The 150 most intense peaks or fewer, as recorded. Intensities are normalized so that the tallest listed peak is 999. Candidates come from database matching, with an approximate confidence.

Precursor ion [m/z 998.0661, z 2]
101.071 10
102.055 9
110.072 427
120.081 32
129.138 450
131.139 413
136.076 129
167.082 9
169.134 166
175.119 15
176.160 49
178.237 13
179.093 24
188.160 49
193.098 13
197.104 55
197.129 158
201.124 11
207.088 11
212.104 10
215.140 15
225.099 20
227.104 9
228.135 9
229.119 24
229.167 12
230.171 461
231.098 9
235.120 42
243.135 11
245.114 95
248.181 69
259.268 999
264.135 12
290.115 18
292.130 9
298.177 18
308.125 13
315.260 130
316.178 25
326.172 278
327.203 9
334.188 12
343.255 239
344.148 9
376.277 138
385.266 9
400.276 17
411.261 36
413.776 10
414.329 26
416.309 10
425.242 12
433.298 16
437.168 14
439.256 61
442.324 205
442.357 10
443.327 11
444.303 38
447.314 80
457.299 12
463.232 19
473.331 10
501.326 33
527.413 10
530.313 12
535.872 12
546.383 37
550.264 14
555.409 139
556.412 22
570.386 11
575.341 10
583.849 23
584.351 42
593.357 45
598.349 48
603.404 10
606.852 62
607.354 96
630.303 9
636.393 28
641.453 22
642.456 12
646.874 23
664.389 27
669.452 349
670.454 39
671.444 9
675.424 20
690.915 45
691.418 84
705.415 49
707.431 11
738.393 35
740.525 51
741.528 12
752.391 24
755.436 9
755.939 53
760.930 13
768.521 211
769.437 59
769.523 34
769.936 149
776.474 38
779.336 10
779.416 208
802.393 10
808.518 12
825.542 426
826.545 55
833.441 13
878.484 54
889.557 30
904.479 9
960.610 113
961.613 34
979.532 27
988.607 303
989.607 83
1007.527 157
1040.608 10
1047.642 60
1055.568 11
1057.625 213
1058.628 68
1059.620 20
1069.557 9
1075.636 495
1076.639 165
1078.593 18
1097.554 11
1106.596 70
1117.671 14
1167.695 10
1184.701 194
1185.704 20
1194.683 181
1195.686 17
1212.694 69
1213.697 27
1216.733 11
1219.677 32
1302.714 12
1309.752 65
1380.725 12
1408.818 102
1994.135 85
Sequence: [TMT6plex]-LTGYDVEVITEVAK[TMT6plex]
Reliability: 0.90
Modifications: a TMT 6/10/11-plex tag on the N-terminus and a TMT 6/10/11-plex tag on K14
Formula: C85[13C]8H153N17[15N]2O28
Precursor error: -8.3 ppm
Matched intensity: 27%
Bond coverage: 13 of 13
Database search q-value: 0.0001
From protein: L-cystine-binding protein TcyA (tcyA, P42199)
Measured neutral mass: 1994.118 Da
Stretches of unproven order: none
Assigned peaks: intact tag = 230.171; tag reporter = 129.138; tag reporter = 131.139; b1 = 343.255; b5 = 779.416; b7 = 1007.527; y1 = 376.277; a1 = 315.260; Y immonium = 136.076; y2 = 447.314; b8 = 1106.596; b6 = 878.484; b2 = 444.303; y5 = 776.474; y3 = 546.383; b3 = 501.326; b9 = 1219.677; y6 = 889.557; a4 = 636.393; b4 = 664.389; a7 = 979.532; y4 = 675.424; y8 = 1117.671; b10-H2O = 1302.714; y9 = 1216.733; a2 = 416.309; a3 = 473.331; E immonium = 102.055

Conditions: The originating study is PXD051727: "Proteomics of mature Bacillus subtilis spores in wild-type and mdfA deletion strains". The analysed material came from Bacillus subtilis PY79. Sample conditions: strain: PY79; material: mature spores; extract: high pH reversed-phase peptide fraction; fraction: 4. Proteins were cut into peptides with trypsin. Measured on Orbitrap Fusion.